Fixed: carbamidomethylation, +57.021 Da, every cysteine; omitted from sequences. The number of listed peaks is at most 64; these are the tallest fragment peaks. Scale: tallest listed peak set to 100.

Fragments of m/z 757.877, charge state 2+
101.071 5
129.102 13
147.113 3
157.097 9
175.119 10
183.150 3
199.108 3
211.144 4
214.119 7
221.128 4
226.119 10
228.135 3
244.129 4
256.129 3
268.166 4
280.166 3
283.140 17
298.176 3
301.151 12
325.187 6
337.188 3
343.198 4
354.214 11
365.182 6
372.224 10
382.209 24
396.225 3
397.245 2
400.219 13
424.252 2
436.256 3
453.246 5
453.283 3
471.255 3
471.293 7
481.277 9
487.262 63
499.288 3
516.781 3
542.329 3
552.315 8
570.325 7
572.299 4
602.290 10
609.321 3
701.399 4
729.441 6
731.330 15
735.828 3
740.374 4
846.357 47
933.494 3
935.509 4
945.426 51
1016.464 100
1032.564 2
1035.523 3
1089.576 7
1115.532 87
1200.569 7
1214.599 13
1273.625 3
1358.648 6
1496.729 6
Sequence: GVGSVVAVDQ[+0.9840]DPNTR (almost certain)
Mods: deamidation on Q10
Calculated monoisotopic mass: 1513.7373 Da
Share of listed intensity explained: 79%
Cleavages seen: 11 of 14
Neutral mass: 1513.739 Da
Stretches of unproven order: G1-V2, P12-T14
Identified fragments:
175.119  y1 +R
487.262  y4 +PNT
602.290  y5 +D
731.330  y6 +Q[+0.9840]
846.357  y7 +D
945.426  y8 +V
1016.464  y9 +A
1115.532  y10 +V
1214.599  y11 +V
1358.648  y13 +GS
157.097  b2 +GV
214.119  b3 +G
301.151  b4 +S
400.219  b5 +V
499.288  b6 +V
570.325  b7 +A
283.140  b4-H2O
382.209  b5-H2O
481.277  b6-H2O
552.315  b7-H2O
129.102  a2
372.224  a5
471.293  a6
542.329  a7
226.119  VGS-H2O internal
244.129  VGS internal
343.198  VGSV internal

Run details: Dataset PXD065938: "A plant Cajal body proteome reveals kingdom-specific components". Source species: Nicotiana benthamiana. Sample conditions: material: leaf nuclear fractions and isolated Cajal bodies; extract: fluorescence-activated sorted nuclei and particles, crosslink reversed; method: label-free, Orbitrap Exploris 480, top20 HCD; pooled peak list. The peptides come from proteins digested with trypsin. Fragment peaks have been charge-reduced to 1+ wherever their charge could be determined.